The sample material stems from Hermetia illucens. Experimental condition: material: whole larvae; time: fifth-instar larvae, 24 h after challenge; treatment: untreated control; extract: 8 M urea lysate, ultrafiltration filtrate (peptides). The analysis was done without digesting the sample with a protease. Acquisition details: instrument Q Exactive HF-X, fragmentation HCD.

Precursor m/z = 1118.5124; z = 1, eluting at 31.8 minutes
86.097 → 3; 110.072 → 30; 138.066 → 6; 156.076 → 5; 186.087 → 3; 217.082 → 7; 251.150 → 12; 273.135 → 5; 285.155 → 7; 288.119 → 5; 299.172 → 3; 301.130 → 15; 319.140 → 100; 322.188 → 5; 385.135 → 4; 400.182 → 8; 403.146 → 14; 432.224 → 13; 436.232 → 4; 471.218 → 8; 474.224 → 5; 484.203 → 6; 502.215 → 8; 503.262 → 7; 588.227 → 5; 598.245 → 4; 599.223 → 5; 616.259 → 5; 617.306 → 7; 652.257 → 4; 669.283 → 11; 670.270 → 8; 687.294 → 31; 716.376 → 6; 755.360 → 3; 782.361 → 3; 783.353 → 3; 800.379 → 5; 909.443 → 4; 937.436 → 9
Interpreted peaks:
  319.140 y2 +HY
  432.224 y3 +I
  503.262 y4 +A
  617.306 y5 +N
  716.376 y6 +V
  217.082 b2 +SE
  288.119 b3 +A
  403.146 b4 +D
  502.215 b5 +V
  616.259 b6 +N
  687.294 b7 +A
  800.379 b8 +I
  937.436 b9 +H
  301.130 y2-18
  484.203 b5-18
  598.245 b6-18
  669.283 b7-18
  670.270 b7-17
  782.361 b8-18
  783.353 b8-17
  909.443 a9
  186.087 internal NA
  251.150 internal IH
  285.155 internal VNA
  299.172 internal NAI
  322.188 internal AIH
  400.182 internal ADVN
  436.232 internal NAIH
  86.097 L/I immonium
  110.072 H immonium
Candidates:
1. SEADVNAIHY [high, 99%]
Theoretical neutral mass: 1117.5040 Da; Matched intensity: 88%; Bonds covered: 8 of 9; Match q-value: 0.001; Protein match: Uncharacterized protein (HERILL_LOCUS7955, A0A7R8UQI8); Position in protein: 702-711; Stretches of unproven order: S1-E2